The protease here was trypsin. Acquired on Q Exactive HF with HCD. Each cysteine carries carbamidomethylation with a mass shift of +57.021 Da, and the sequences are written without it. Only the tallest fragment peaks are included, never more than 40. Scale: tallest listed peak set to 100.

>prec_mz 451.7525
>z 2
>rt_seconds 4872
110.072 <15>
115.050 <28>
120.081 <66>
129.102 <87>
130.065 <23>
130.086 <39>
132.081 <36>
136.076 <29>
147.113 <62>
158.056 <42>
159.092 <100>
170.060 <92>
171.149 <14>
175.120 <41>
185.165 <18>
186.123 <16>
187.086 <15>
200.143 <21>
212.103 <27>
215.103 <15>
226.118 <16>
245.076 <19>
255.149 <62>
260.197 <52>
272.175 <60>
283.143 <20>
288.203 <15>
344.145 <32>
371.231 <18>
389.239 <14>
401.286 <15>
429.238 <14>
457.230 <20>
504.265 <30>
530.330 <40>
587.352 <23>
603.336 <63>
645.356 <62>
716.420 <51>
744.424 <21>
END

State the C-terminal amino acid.
K, lysine.

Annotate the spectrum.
{"y1 +K": 147.113, "y2 +L": 260.197, "y3 +E": 389.239, "y4 +D": 504.265, "y5 +V": 603.336, "y6 +L": 716.420, "y1-H2O": 129.102, "y1-NH3": 130.086, "y3-H2O": 371.231, "a2": 272.175, "int VDE": 344.145, "int LVDE": 457.230, "W immonium": 159.092}

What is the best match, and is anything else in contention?
* WLVDELK, secure